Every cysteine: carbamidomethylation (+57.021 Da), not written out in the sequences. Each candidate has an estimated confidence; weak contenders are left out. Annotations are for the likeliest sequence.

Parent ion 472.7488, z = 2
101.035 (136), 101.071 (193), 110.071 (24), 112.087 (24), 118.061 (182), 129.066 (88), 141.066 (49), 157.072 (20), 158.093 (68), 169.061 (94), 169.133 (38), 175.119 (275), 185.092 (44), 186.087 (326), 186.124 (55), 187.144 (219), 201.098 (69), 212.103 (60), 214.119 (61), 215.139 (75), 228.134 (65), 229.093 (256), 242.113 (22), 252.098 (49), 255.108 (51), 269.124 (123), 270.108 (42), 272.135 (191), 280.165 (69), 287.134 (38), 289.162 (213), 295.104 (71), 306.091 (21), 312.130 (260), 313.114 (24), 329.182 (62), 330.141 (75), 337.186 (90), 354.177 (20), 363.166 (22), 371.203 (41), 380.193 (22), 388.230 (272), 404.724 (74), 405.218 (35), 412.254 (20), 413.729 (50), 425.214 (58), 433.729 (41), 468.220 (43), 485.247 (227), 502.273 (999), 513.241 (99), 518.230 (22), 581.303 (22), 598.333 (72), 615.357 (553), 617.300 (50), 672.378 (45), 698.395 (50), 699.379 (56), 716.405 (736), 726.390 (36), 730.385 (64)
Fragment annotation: 175.119 is y1 +R, 289.162 is y2 +N, 388.230 is y3 +V, 502.273 is y4 +N, 615.357 is y5 +L, 716.405 is y6 +T, 101.035 is b1 +[Carbamyl]-G, 229.093 is b2 +Q, 330.141 is b3 +T, 158.093 is y1-NH3, 272.135 is y2-NH3, 371.203 is y3-NH3, 485.247 is y4-NH3, 598.333 is y5-NH3, 698.395 is y6-H2O, 699.379 is y6-NH3, 413.729 is y7-H2O(2+), 312.130 is b3-H2O, 313.114 is b3-NH3, 425.214 is b4-H2O, 201.098 is a2, 186.124 is NV-CO internal, 187.144 is TL-CO internal, 214.119 is NV internal, 215.139 is TL internal, 228.134 is LN internal, 329.182 is TLN internal, 101.071 is imm Q, 112.087 is imm R-NH3
ID: [Carbamyl]-GQTLNVNR
Reliability: 0.99
Formula: C37H65N15O14 | Mass error: -0.5 ppm | Source protein: Pre-rRNA-processing protein TSR1 homolog (TSR1, Q2NL82) | Species: Homo sapiens | Neutral mass: 943.483 Da | Order taken from the database: none

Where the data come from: Source species: Homo sapiens. Experimental condition: material: T lymphocyte nuclei; extract: TiO2 phosphopeptide enrichment; silac mix: resting vs IL-2 stimulated 5 min. Peptides were generated by digestion with trypsin. Ions fragmented via HCD.